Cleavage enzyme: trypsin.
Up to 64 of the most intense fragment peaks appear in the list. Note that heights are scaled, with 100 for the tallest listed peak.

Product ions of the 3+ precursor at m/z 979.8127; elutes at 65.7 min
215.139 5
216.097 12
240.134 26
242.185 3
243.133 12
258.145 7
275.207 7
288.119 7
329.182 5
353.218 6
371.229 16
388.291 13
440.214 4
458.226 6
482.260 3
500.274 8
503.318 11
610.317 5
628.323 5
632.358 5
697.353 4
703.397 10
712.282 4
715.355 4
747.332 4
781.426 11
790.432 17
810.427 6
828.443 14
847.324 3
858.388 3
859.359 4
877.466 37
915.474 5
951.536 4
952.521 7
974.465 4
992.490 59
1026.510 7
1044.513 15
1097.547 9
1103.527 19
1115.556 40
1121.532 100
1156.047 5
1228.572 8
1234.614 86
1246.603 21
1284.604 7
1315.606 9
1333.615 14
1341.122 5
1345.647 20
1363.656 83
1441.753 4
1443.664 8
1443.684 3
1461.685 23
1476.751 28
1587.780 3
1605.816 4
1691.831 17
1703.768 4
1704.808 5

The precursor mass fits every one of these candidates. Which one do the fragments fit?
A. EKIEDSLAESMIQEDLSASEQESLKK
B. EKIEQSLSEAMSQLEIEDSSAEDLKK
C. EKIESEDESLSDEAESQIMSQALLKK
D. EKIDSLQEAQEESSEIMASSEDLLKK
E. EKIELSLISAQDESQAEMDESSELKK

B = EKIEQSLSEAMSQLEIEDSSAEDLKK. b and y ions matched in the spectrum: 7 for A, 25 for B, 5 for C, 6 for D and 5 for E.

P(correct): 0.99
Ion assignments:
y2 275.207
y3 388.291
y4 503.318
y5 632.358
y6 703.397
y7 790.432
y8 877.466
y9 992.490
y10 1121.532
y11 1234.614
y12 1363.656
y13 1476.751
y15 1691.831
b2 258.145
b3 371.229
b4 500.274
b5 628.323
b6 715.355
b7 828.443
b8 915.474
b9 1044.513
b10 1115.556
b11 1246.603
b12 1333.615
b13 1461.685
y9-H2O 974.465
y10-H2O 1103.527
y12-H2O 1345.647
y14-NH3 1587.780
b2-H2O 240.134
b3-H2O 353.218
b4-H2O 482.260
b5-H2O 610.317
b6-H2O 697.353
b7-H2O 810.427
b9-H2O 1026.510
b10-H2O 1097.547
b11-H2O 1228.572
b12-H2O 1315.606
b13-H2O 1443.684
IE-CO internal 215.139
QS internal 216.097
KI internal 242.185
IE internal 243.133
SEA internal 288.119
QSL internal 329.182
IEQS internal 458.226